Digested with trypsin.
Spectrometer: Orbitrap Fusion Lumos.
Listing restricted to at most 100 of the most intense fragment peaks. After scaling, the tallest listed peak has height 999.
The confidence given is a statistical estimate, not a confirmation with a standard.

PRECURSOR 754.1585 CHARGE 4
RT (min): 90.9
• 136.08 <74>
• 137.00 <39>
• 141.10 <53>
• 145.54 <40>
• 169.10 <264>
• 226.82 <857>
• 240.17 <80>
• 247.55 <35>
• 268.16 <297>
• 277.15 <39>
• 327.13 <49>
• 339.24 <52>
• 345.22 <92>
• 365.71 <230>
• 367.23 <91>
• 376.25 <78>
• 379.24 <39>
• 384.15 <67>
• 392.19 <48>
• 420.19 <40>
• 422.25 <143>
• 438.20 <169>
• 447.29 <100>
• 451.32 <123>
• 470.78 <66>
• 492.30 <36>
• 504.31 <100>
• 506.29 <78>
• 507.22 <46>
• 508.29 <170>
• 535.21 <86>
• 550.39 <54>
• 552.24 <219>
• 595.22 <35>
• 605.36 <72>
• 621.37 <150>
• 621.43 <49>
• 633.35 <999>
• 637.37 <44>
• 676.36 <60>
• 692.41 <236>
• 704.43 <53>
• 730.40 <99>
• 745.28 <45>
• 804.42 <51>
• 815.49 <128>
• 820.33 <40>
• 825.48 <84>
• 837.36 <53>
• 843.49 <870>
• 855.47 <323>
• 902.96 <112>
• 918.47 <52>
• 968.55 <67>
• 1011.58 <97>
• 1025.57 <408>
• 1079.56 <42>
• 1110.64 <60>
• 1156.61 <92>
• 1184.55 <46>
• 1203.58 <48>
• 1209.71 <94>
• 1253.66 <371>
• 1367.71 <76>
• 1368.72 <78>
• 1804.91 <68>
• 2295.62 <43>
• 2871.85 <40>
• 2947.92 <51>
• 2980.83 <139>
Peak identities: 345.22 [y3 +IGR]; 508.29 [y4 +Y]; 621.37 [y5 +L]; 692.41 [y6 +A]; 855.47 [y7 +Y]; 968.55 [y8 +L]; 1025.57 [y9 +G]; 1156.61 [y10 +M]; 1253.66 [y11 +P]; 1367.71 [y12 +N]; 1804.91 [y17]; 902.96 [y17^2]; 376.25 [b1 +(tmtpro)-A]; 447.29 [b2 +A]; 504.31 [b3 +G]; 633.35 [b4 +E]; 730.40 [b5 +P]; 843.49 [b6 +L]; 1011.58 [b8 +PA]; 1110.64 [b9 +V]; 1209.71 [b10 +V]; 825.48 [b6-H2O]; 605.36 [a4]; 815.49 [a6]; 141.10 [internal PA-CO]; 169.10 [internal PA]; 268.16 [internal PAV]; 277.15 [internal LY]; 327.13 [internal PDN]; 367.23 [internal PAVV]; 379.24 [internal PLPA]; 384.15 [internal GPDN]; 438.20 [internal PAGPD]; 552.24 [internal PAGPDN]; 136.08 [Imm-Y]; 1368.72 [y12+i]
Peptide: (tmtpro)-AAGEPLPAVVPAGPDNPMGLYALYIGR, probability 99%
Mass error: -0.6 ppm
Intensity explained: 68%
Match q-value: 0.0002
Observed mass: 3012.605 Da